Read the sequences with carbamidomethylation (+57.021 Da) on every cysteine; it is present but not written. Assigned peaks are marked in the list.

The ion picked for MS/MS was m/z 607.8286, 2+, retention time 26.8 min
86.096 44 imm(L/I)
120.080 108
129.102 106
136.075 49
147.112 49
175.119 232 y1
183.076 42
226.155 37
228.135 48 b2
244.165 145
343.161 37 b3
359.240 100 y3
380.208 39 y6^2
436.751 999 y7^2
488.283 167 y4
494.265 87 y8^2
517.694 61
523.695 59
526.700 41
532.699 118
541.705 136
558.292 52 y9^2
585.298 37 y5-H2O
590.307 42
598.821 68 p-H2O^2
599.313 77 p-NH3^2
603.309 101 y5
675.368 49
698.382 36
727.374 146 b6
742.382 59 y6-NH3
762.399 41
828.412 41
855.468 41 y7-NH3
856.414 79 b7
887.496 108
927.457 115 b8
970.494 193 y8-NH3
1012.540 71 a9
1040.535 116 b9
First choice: VQDIRDEALR, probability 99%
Elemental formula: C50H87N17O18 | Monoisotopic mass: 1213.6415 Da | Explained intensity: 70% | Bonds covered: 9 of 9 | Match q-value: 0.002

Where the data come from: The sample analysed here came from Lathyrus oleraceus. Experimental condition: material: chloroplast membrane fraction; extract: sucrose gradient membrane fraction, in-gel tryptic digest. The peptides come from proteins digested with trypsin. Mass spectrometer used: Orbitrap Eclipse.